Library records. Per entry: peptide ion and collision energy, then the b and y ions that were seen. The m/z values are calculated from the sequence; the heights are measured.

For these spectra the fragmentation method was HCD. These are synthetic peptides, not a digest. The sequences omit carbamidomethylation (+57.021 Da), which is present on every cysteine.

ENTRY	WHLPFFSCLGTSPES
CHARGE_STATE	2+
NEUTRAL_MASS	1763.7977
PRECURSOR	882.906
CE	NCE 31
m/z,Height,annotation
235.092,6,y2
324.146,37,b2
332.145,100,y3
419.177,14,y4
437.230,43,b3
520.225,2,y5
534.282,1,b4
538.245,3,b8^2
577.246,3,y6
594.787,1,b9^2
623.297,2,b10^2
681.351,6,b5
690.330,3,y7
717.337,1,b12^2
828.419,11,b6
915.451,5,b7
1075.482,11,b8
1084.462,1,y10
1188.566,11,b9
1245.587,8,b10
1346.635,7,b11
1433.667,17,b12
//

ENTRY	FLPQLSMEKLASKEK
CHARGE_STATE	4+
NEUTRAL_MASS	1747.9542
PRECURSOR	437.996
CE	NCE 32
m/z,Height,annotation
147.113,32,y1
246.145,1,y4^2
261.160,43,b2
276.155,27,y2
281.663,2,y5^2
338.205,12,y6^2
358.213,2,b3
384.209,4,y10^3
402.253,17,y7^2
404.250,15,y3
421.904,2,y11^3
464.590,1,y12^3
466.774,10,y8^2
486.271,11,b4
491.282,67,y4
491.943,4,b13^3
496.941,70,y13^3
532.294,23,y9^2
562.320,100,y5
575.810,52,y10^2
599.355,2,b5
632.352,49,y11^2
675.404,75,y6
696.382,23,y12^2
744.908,4,y13^2
803.499,21,y7
932.541,14,y8
1063.582,4,y9
1150.614,9,y10
1263.698,2,y11
//

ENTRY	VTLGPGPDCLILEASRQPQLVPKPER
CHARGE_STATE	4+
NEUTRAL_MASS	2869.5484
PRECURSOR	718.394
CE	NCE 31
m/z,Height,annotation
175.119,11,y1
201.123,10,b2
313.685,7,y5^2
363.219,2,y6^2
371.229,11,b4
401.214,7,y3
419.761,1,y7^2
532.317,8,y9^2
583.332,2,y15^3
626.362,48,y5
658.721,2,y17^3
674.396,3,y11^2
712.065,5,y18^3
717.912,12,y12^2
725.430,7,y6
750.407,6,y19^3
753.431,21,y13^2
801.765,100,y21^3
817.952,33,y14^2
834.116,2,y22^3
838.515,5,y7
840.443,3,b16^2
874.494,53,y15^2
931.036,30,y16^2
987.578,8,y17^2
1063.626,4,y9
1067.594,11,y18^2
1125.107,4,y19^2
1202.144,6,y21^2
//

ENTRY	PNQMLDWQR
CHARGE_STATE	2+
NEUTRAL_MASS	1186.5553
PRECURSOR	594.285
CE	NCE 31
m/z,Height,annotation
175.119,23,y1
212.103,79,b2
303.178,15,y2
340.162,66,b3
471.202,14,b4
489.257,80,y3
584.286,5,b5
604.284,74,y4
699.313,9,b6
717.368,100,y5
848.408,99,y6
885.392,1,b7
976.467,87,y7
1090.510,85,y8
//

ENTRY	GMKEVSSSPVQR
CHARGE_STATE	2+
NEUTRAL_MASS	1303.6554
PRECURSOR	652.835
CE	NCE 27
m/z,Height,annotation
175.119,8,y1
189.069,2,b2
303.178,3,y2
317.164,14,b3
446.207,37,b4
499.299,19,y4
545.275,37,b5
558.804,59,y10^2
586.331,15,y5
624.324,3,y11^2
632.307,10,b6
673.363,34,y6
719.339,5,b7
760.395,100,y7
806.371,7,b8
859.463,64,y8
988.506,64,y9
1116.601,7,y10
1130.551,5,b11
//

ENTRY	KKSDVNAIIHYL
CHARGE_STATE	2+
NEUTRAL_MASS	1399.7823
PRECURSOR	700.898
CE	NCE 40
m/z,Height,annotation
132.102,13,y1
257.197,37,b2
295.165,49,y2
344.229,8,b3
372.206,7,b7^2
428.748,7,b8^2
432.224,100,y3
459.256,21,b4
545.308,23,y4
553.819,5,b10^2
558.325,20,b5
658.392,5,y5
672.367,14,b6
743.405,52,b7
856.489,60,b8
969.573,51,b9
1106.632,6,b10
1144.600,6,y10
//

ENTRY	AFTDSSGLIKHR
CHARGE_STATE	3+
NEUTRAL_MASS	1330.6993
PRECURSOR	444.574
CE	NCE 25
m/z,Height,annotation
156.593,1,y2^2
175.119,4,y1
219.113,13,b2
220.640,1,y3^2
277.182,1,y4^2
312.178,5,y2
320.160,1,b3
333.724,1,y5^2
362.235,1,y6^2
405.751,3,y7^2
440.273,6,y3
449.267,17,y8^2
506.780,19,y9^2
510.772,1,b10^2
553.357,4,y4
557.304,100,y10^2
630.838,7,y11^2
666.441,1,y5
723.462,2,y6
810.494,2,y7
897.526,2,y8
1012.553,1,y9
//

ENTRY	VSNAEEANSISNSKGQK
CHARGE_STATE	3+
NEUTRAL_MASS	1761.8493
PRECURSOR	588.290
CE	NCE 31
m/z,Height,annotation
147.113,12,y1
187.108,45,b2
275.171,2,y2
301.151,14,b3
331.185,1,y6^2
332.193,27,y3
372.188,11,b4
374.701,8,y7^2
431.243,5,y8^2
460.288,6,y4
474.759,8,y9^2
501.230,3,b5
531.781,16,y10^2
547.320,12,y5
567.299,35,y11^2
630.273,2,b6
631.820,49,y12^2
661.363,16,y6
696.342,67,y13^2
731.860,64,y14^2
748.395,92,y7
788.882,74,y15^2
832.398,100,y16^2
861.479,22,y8
902.385,4,b9
948.511,27,y9
1062.554,24,y10
1133.591,20,y11
1262.634,11,y12
1391.676,3,y13
//

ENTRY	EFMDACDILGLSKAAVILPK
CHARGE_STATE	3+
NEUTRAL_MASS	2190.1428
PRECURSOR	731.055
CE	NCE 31
m/z,Height,annotation
147.113,15,y1
244.166,100,y2
277.118,33,b2
285.205,3,y5^2
357.250,21,y3
463.805,4,y9^2
470.334,7,y4
548.858,11,y11^2
605.400,15,y12^2
640.439,5,y6
661.942,10,y13^2
711.476,8,y7
719.456,24,y14^2
799.471,31,y15^2
834.990,31,y16^2
839.571,5,y8
892.503,40,y17^2
926.603,16,y9
958.023,22,y18^2
1039.687,4,y10
1096.709,26,y11
1209.793,12,y12
//

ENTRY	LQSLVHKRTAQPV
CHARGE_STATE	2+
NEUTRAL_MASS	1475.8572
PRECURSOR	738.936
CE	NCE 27
m/z,Height,annotation
215.139,35,y2
242.150,13,b2
329.182,9,b3
343.198,3,y3
442.266,5,b4
518.307,4,y9^2
574.849,3,y10^2
618.365,25,y11^2
631.870,100,b11^2
671.383,13,y6
678.393,8,b6
680.396,10,b12^2
682.394,6,y12^2
799.478,13,y7
806.488,7,b7
936.537,29,y8
962.589,3,b8
1035.606,9,y9
1134.674,8,b10
1235.722,14,y11
1262.733,22,b11
//

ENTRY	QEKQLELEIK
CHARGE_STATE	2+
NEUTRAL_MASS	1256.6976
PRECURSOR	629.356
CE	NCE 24
m/z,Height,annotation
147.113,55,y1
258.108,17,b2
260.197,100,y2
500.806,45,y8^2
502.324,20,y4
631.366,17,y5
744.450,46,y6
872.509,32,y7
998.515,39,b8
1000.604,49,y8
//

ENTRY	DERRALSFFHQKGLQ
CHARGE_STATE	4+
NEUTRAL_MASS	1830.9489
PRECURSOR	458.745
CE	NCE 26
m/z,Height,annotation
147.076,38,y1
260.160,2,y2
279.143,2,b4^2
355.701,8,y6^2
414.720,3,b7^2
420.548,13,b10^3
445.277,7,y4
463.234,12,b11^3
488.254,18,b8^2
505.932,10,b12^3
524.939,40,b13^3
546.285,2,y9^2
561.788,48,b9^2
562.634,100,b14^3
573.336,16,y5
602.827,2,y10^2
630.318,15,b10^2
694.347,7,b11^2
710.394,6,y6
758.394,2,b12^2
786.905,2,b13^2
//

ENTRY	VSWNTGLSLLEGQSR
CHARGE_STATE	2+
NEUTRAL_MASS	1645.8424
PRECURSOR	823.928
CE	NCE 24
m/z,Height,annotation
175.119,4,y1
187.108,3,b2
262.151,14,y2
373.187,4,b3
390.210,5,y3
447.231,42,y4
487.230,14,b4
576.274,46,y5
580.817,2,y11^2
588.278,15,b5
637.839,5,y12^2
645.299,4,b6
689.358,47,y6
730.878,52,y13^2
758.383,13,b7
774.394,10,y14^2
802.442,37,y7
845.415,4,b8
889.474,100,y8
958.499,5,b9
1002.558,24,y9
1059.579,78,y10
1071.583,6,b10
1160.627,41,y11
1200.626,6,b11
1257.647,5,b12
1274.670,28,y12
1385.706,2,b13
1460.749,3,y13
1472.738,1,b14
1547.781,1,y14
//

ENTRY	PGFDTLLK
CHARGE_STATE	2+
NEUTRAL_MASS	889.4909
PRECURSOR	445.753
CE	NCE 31
m/z,Height,annotation
147.113,36,y1
155.081,26,b2
260.197,23,y2
302.150,7,b3
373.281,6,y3
417.177,29,b4
474.329,16,y4
518.225,10,b5
589.356,14,y5
631.309,15,b6
736.424,26,y6
744.393,2,b7
793.445,100,y7
//